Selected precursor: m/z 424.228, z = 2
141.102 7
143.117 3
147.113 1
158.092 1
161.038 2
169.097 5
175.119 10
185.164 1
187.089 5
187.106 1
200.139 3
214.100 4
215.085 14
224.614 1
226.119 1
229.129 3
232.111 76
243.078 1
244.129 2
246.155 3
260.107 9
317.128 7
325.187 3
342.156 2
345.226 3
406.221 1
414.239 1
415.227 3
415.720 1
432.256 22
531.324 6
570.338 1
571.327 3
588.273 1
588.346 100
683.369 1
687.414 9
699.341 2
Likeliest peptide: C(+57.02)VGVSVAR - 0.99
Modifications: carbamidomethylation on C1
Chemical formula: C34H62N12O11S
Calculated monoisotopic mass: 846.4382 Da
Matched intensity: 81%
Cleavages seen: 7 of 7
Annotated peaks: 588.346 is y6+, 232.111 is a2+, 432.256 is y4+, 175.119 is y1+, 687.414 is y7+, 260.107 is b2+, 317.128 is b3+, 531.324 is y5+, 169.097 is int VS-H2O, 229.129 is y2-NH3+, 345.226 is y3+, 246.155 is y2+, 244.129 is int GVS, 158.092 is y1-NH3+, 226.119 is int GVS-H2O, 187.106 is int VS, 570.338 is y6-H2O+

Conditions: The analysed material came from Arabidopsis thaliana. Sample details: strain: Columbia-0; material: germinating seeds; genotype: wild type; extract: total protein, chloroform/methanol precipitation, tryptic digest. Proteins were cut into peptides with trypsin. Precursors were fragmented using HCD; instrument: Q Exactive HF.